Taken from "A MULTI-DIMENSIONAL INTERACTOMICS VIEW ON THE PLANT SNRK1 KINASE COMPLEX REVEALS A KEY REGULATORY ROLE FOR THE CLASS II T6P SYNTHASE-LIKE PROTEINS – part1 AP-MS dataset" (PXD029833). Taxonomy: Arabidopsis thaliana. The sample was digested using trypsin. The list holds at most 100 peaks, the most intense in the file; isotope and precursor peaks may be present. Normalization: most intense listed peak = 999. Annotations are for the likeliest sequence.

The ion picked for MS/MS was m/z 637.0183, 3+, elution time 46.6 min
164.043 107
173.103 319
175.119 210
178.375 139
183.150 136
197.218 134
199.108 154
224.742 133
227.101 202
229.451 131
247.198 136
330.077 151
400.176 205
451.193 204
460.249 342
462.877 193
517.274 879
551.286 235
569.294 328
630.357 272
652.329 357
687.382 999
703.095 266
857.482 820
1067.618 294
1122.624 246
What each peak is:
* 175.12 = y1 +R
* 460.25 = y4 +GLD
* 517.27 = y5 +G
* 630.36 = y6 +L
* 687.38 = y7 +G
* 857.48 = y9 +GL
* 1067.62 = y11 +PL
* 569.29 = b6
* 551.29 = b6-H2O
* 652.33 = b7-H2O
* 199.11 = int(TP)
* 227.10 = int(PE)
Proposed peptide: ATPEVATATPLGLGLGGLDR
How sure: 90%
Other possibilities: none
Mods: none; Elemental formula: C83H141N23O28; Theoretical neutral mass: 1908.0316 Da; Error: +0.7 ppm; Matched intensity: 67%; Bonds covered: 8 of 19